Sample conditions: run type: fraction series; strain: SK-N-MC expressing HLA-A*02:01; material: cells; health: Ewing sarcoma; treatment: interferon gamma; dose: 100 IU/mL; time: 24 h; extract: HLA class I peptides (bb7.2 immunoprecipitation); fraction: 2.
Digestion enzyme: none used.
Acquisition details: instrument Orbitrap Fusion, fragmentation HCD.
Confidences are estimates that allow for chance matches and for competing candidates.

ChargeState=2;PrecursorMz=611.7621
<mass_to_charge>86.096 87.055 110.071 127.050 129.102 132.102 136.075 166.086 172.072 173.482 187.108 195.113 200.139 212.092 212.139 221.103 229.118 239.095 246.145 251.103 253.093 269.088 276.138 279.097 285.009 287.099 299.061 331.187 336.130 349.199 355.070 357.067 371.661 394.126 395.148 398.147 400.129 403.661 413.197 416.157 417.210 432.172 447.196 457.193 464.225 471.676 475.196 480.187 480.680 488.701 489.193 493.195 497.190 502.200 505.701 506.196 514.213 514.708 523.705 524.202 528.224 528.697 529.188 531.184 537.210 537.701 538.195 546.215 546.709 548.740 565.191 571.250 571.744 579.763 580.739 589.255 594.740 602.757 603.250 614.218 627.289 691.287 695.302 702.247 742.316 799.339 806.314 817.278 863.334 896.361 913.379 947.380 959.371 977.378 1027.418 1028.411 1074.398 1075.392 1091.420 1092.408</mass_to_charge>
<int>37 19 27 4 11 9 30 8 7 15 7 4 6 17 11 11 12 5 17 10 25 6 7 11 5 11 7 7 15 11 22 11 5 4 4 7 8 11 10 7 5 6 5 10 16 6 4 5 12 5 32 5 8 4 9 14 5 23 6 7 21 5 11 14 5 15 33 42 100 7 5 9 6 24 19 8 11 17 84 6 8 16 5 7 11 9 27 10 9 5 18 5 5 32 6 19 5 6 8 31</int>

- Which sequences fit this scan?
  KM(ox)HDYDGNNL
Chance of being right: 0.99

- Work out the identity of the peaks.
    132.102 y1
  246.145 y2
  417.210 y4
  695.302 y6
  947.380 y8
  276.138 b2
  413.197 b3
  528.224 b4
  691.287 b5
  806.314 b6
  403.661 b6 2+
  863.334 b7
  432.172 b7 2+
  977.378 b8
  489.193 b8 2+
  1091.420 b9
  546.215 b9 2+
  229.118 y2-NH3
  212.139 b2-CH4SO
  349.199 b3-CH4SO
  464.225 b4-CH4SO
  627.289 b5-CH4SO
  742.316 b6-CH4SO
  395.148 b6-NH3 2+
  799.339 b7-CH4SO
  913.379 b8-CH4SO
  959.371 b8-H2O
  480.187 b8-H2O 2+
  480.680 b8-NH3 2+
  1027.418 b9-CH4SO
  1074.398 b9-NH3
  537.210 b9-H2O 2+
  537.701 b9-NH3 2+
  579.763 precursor-CH4SO 2+
  602.757 precursor-H2O 2+
  603.250 precursor-NH3 2+
  287.099 int(DGN)
  394.126 int(DYD)
  400.129 int(M(ox)HD)
  416.157 int(HDY)
  531.184 int(HDYD)
  86.096 immonium L/I
  87.055 immonium N
  110.071 immonium H
  136.075 immonium Y
  1075.392 b9-NH3 13C

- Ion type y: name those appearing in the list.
  y1, y2, y4, y6 and y8.

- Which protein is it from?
  Multiple coagulation factor deficiency protein 2 (MCFD2, Q8NI22), residues 78 to 87.